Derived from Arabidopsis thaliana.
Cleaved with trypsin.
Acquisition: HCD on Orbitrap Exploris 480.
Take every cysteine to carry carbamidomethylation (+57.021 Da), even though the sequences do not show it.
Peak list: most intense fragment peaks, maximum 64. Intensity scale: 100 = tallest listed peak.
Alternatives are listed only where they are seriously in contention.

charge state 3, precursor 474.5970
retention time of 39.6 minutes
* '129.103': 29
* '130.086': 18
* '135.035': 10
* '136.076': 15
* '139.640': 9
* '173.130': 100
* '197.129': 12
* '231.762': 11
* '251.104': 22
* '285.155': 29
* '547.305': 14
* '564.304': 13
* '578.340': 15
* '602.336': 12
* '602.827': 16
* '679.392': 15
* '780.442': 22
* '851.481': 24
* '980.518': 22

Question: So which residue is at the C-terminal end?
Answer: It is lysine (K).

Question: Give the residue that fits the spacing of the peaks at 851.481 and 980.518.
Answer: The gap equals 129.037 and corresponds to glutamate (E), which has a residue mass of 129.043.

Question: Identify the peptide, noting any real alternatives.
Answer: SLQLEATTQFRK - very high

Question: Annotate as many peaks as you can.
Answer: y1-H2O 129.103, y1-NH3 130.086, a2 173.130, y9++ 547.305, y4 578.340, y10-H2O++ 602.336, y10-NH3++ 602.827, y5 679.392, y6 780.442, y7 851.481, y8 980.518